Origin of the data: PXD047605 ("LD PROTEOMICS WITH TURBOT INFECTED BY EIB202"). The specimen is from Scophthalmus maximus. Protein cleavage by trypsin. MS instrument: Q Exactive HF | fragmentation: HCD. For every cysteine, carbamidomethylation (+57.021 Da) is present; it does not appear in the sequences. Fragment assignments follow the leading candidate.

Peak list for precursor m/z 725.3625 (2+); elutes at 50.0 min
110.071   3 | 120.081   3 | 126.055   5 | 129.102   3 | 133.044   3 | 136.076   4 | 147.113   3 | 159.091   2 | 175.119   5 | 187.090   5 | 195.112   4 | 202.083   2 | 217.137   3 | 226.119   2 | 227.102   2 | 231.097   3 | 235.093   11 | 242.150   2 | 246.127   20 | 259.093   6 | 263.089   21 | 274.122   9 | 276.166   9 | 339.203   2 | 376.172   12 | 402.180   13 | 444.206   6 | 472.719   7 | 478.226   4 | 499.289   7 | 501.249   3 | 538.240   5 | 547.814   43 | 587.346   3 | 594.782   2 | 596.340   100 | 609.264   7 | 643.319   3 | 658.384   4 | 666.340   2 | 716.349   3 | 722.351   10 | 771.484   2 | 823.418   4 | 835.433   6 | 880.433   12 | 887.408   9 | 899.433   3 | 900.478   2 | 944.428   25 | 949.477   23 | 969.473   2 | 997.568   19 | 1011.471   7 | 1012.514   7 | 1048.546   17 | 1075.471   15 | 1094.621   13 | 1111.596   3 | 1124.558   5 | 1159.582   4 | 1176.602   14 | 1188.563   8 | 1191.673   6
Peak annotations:
a1+	133.044
y1+	175.119
a2+	246.127
b2+	274.122
y2+	276.166
b3+	402.180
y4+	478.226
b4+	501.249
y5+	609.264
y6+	722.351
y7+	835.433
y8+	949.477
y9+	1048.546
y10-NH3+	1159.582
y10+	1176.602
Call: CLQVNLLMSDTR
Assignment confidence: 0.99
Mods: only the fixed ones | Molecular formula: C59H104N18O20S2 | Bond coverage: 9 of 11 | Observed mass: 1448.710 Da | Stretches of unproven order: C1-L2, S9-D10
Apparently also in the isolation window: MMLMGPM[Oxidation]TGFYR/2 at m/z 725.82, with b2+ 263.089, b3+ 376.172, y5+ 643.319, y7+ 887.408, y8+ 944.428, y9+ 1075.471